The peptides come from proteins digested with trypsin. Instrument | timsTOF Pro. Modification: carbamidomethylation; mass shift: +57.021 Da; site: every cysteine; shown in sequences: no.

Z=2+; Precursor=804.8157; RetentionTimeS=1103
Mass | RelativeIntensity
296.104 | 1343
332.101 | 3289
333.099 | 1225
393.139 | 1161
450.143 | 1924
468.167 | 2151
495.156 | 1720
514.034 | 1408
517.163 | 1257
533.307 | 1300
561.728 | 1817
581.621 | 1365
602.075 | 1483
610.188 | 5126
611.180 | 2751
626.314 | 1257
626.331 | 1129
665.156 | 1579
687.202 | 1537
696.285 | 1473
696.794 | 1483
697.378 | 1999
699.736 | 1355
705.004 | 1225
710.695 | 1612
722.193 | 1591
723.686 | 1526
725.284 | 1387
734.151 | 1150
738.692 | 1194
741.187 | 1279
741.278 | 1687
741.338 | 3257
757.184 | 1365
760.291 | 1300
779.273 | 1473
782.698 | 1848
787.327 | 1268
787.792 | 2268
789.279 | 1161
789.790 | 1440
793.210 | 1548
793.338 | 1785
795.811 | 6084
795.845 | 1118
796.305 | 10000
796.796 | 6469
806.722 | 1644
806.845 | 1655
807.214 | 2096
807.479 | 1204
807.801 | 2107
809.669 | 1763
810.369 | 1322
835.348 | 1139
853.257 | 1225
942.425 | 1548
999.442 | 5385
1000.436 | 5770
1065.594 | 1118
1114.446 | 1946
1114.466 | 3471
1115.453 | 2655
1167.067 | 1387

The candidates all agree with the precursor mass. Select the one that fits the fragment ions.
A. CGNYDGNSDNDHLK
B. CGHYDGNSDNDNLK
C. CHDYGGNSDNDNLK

Candidate A: CGNYDGNSDNDHLK.

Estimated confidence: firm, 99%
Fragment ions: 796.305 is prec-17(2+), 795.811 is prec-18(2+), 999.442 is y9, 610.188 is b5, 1114.466 is y10, 332.101 is b3, 741.338 is y6, 495.156 is b4, 942.425 is y8, 696.285 is y12(2+), 810.369 is y7-18, 393.139 is NYD internal, 626.331 is y5